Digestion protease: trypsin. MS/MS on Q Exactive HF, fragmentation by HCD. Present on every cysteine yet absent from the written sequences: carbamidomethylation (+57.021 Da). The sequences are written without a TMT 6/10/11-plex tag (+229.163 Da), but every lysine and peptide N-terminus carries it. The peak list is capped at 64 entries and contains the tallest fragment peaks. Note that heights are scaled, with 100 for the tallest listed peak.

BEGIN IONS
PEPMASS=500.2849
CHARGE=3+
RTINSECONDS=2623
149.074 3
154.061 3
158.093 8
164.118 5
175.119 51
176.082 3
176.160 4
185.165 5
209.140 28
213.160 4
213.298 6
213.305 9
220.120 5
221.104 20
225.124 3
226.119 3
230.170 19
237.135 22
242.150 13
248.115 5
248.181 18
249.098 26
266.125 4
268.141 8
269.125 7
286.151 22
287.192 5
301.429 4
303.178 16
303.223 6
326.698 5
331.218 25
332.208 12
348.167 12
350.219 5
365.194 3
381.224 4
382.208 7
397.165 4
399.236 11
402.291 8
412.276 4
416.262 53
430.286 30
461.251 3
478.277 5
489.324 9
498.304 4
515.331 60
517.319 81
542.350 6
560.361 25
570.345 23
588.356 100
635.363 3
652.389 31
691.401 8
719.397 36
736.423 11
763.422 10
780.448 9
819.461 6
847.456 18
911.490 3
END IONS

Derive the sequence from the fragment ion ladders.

With m/z 500.2849 and charge 3+, the precursor has a neutral mass of 1497.833 Da.

From a start of water plus a proton (19.018), the y ions read from the C-terminal end:
y1 175.119: +156.101 = R
y2 303.178: +128.059 = Q
y3 416.262: +113.084 = L/I
y4 515.331: +99.069 = V
y5 652.389: +137.058 = H
y6 780.448: +128.059 = Q
y7 911.490: +131.042 = M
Spacing between the final y ion and MH+: 587.35 = a stretch that the mass alone does not identify

b series read N-terminus first; origin at a proton (1.007):
b1 331.218: +330.211 = T with the terminal +229.16
b2 430.286: +99.068 = V
b3 517.319: +87.033 = S
b4 588.356: +71.037 = A
b5 719.397: +131.041 = M
b6 847.456: +128.059 = Q

The assignment is TVSAMQHVLQR, and calculation gives its mass as 1497.829 Da. Telling L from I takes more than these masses.

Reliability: 0.99
Fragment ions: y1 at 175.119; y2 at 303.178; y3 at 416.262; y4 at 515.331; y5 at 652.389; y5(2+) at 326.698; y6 at 780.448; y7 at 911.490; b1 at 331.218; b2 at 430.286; b3 at 517.319; b4 at 588.356; b5 at 719.397; b6 at 847.456; y1-17 at 158.093; y2-17 at 286.151; y3-17 at 399.236; y4-17 at 498.304; y5-17 at 635.363; y6-17 at 763.422; b2-18 at 412.276; b4-18 at 570.345; a1 at 303.223; a2 at 402.291; a3 at 489.324; a4 at 560.361; a5 at 691.401; a6 at 819.461; internal-VL-28 at 185.165; internal-HV-28 at 209.140; internal-VL at 213.160; internal-HV at 237.135; internal-LQ at 242.150; internal-QH at 266.125; internal-HVL at 350.219; internal-QHV at 365.194; internal-MQH at 397.165; internal-QHVL at 478.277; whole tag at 230.170